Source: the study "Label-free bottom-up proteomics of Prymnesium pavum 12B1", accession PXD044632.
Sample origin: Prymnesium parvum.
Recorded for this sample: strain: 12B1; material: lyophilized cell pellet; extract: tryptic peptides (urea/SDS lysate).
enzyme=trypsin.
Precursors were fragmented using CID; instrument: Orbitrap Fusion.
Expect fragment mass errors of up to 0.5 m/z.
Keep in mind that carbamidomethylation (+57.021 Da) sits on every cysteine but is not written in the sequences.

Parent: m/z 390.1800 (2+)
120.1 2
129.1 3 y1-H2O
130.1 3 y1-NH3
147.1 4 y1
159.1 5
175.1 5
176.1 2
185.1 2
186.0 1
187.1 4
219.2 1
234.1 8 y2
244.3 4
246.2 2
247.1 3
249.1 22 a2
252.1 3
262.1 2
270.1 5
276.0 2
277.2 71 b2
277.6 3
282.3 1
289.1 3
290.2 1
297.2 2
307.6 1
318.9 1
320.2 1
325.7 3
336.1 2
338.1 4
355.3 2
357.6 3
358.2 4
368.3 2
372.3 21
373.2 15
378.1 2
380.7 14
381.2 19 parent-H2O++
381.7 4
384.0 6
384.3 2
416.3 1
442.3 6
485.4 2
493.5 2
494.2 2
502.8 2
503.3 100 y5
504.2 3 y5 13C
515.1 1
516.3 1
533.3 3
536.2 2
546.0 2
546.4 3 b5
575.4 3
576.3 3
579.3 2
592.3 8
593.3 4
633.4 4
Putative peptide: FEPGDSK, probability 0.50
Neutral mass: 778.345 Da